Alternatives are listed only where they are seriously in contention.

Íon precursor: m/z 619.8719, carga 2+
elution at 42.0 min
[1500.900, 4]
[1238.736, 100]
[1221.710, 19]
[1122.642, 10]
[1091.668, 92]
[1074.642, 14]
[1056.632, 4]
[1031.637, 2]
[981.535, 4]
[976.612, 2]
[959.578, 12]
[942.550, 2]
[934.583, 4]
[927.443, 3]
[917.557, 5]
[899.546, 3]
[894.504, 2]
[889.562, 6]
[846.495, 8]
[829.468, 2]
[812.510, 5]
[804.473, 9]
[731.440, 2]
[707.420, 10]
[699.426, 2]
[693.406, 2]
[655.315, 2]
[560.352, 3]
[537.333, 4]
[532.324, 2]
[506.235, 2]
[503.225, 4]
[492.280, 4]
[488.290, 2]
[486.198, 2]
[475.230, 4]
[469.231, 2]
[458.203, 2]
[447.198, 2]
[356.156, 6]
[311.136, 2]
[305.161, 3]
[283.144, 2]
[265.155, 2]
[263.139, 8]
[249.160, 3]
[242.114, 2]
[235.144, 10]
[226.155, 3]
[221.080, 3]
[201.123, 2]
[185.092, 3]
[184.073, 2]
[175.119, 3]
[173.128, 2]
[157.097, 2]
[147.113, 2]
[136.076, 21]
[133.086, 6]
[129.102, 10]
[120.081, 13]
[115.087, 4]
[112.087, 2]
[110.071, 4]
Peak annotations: 1238.736 [precursor]; 136.076 [immonium Y]; 120.081 [immonium F]; 959.578 [y8-NH3]; 1122.642 [y9-NH3]; 707.420 [y6]; 235.144 [a2]; 804.473 [b7]; 846.495 [y7-NH3]; 263.139 [b2]; 889.562 [a8]; 917.557 [b8]; 537.333 [b9^2]; 1056.632 [b9-NH3]; 899.546 [b8-H2O]; 305.161 [y2-NH3]; 976.612 [y8]; 532.324 [b4]; 112.087 [immonium R-NH3]
Peptide call: VYIRGSKIRF (almost certain)
Modifications: none | Theoretical neutral mass: 1237.7295 Da | Precursor mass error: -0.2 ppm | Explained intensity: 48% | Cleavages seen: 5 of 9 | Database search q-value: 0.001 | From protein: Small nuclear ribonucleoprotein Sm D3 (SNRPD3, P62318) | Residues: 61-70 | Organism: Homo sapiens | Residues the ladder does not order: V1-Y2, I3-R4, G5-K7

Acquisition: Species of origin: Homo sapiens. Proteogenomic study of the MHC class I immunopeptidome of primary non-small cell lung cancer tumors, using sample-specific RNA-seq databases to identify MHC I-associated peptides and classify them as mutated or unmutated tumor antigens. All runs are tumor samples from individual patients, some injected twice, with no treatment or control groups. Frozen tumor tissue homogenized in CHAPS lysis buffer; MHC I complexes immunoprecipitated with W6/32 antibody beads, acid-eluted, peptides desalted on C18 stage tips; label-free nanoLC-MS/MS (C18, positive mode) on Q Exactive HF or Orbitrap Exploris 480. Sample conditions: material: lung tumor tissue; clinical group: non-small cell lung carcinoma; extract: MHC class I immunoprecipitation (W6/32), eluted peptides. Prep note: protease digestion skipped.